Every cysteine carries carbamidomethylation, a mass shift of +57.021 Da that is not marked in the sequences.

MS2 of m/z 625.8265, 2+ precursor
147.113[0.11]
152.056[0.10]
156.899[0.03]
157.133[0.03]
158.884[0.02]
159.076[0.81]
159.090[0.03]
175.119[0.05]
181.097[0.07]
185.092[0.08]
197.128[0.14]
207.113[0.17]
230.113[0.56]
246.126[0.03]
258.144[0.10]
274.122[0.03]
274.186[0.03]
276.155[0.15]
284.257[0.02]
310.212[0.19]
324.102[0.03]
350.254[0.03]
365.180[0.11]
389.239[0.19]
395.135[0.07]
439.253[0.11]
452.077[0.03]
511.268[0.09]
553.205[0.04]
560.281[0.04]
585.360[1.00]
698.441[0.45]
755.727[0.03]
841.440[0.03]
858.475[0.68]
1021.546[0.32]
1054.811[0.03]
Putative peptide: TGAYCIPVIEK
Certainty: 0.99
Mods: only the fixed ones
Calculated mass: 1249.6377 Da
Error: +0.6 ppm
Cleavages seen: 8 of 10
Species: Caenorhabditis elegans
Order taken from the database: T1-G2, P7-V8
Peak identities: 147.113 -> y1 | 159.076 -> b2 | 197.128 -> PV internal | 230.113 -> b3 | 246.126 -> CI-CO internal | 258.144 -> y2-H2O | 274.122 -> CI internal | 276.155 -> y2 | 310.212 -> IPV internal | 324.102 -> YC internal | 389.239 -> y3 | 395.135 -> AYC internal | 439.253 -> PVIE internal | 511.268 -> y8 2+ | 553.205 -> b5 | 585.360 -> y5 | 698.441 -> y6 | 841.440 -> y7-NH3 | 858.475 -> y7 | 1021.546 -> y8

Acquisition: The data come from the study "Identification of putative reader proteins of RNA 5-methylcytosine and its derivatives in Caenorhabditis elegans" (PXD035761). Species sampled: Caenorhabditis elegans. Sample conditions: material: whole worm lysate, RNA bait pulldown; time: gravid adult; medium: NGM plates with E. coli HB101. Proteolysis: trypsin. Tandem mass spectra were obtained on Q Exactive. The software merged each recognised isotope cluster into one peak at charge 1.